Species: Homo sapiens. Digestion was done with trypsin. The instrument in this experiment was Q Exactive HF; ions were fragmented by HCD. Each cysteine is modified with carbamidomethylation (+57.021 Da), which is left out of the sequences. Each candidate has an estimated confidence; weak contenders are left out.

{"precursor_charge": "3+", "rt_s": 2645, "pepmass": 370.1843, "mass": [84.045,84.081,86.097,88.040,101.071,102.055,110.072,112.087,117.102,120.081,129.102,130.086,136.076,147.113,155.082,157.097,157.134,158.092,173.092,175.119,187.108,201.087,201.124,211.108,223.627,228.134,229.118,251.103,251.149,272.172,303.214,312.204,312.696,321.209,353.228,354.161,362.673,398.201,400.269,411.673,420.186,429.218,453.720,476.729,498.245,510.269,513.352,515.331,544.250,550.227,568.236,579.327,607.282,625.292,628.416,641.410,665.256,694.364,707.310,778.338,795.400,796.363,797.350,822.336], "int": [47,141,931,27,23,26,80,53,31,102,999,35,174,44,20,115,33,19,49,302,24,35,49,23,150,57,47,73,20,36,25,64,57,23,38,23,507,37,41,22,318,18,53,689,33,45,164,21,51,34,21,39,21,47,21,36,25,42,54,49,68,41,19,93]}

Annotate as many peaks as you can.
y1 175.119, y3(2+) 223.627, y5(2+) 362.673, y6(2+) 420.186, y7(2+) 476.729, b2 157.097, y1-17 158.092, y3-17 429.218, y4-17 544.250, y5-17 707.310, y5-17(2+) 354.161, y6-17 822.336, y6-17(2+) 411.673, a2 129.102, int(ID-28) 201.124, int(ID) 229.118, int(DYDR) 550.227, imm L/I 86.097, imm D 88.040, imm R-17 112.087, imm Y 136.076

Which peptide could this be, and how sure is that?
GVIDYDRDR
P(correct): 0.99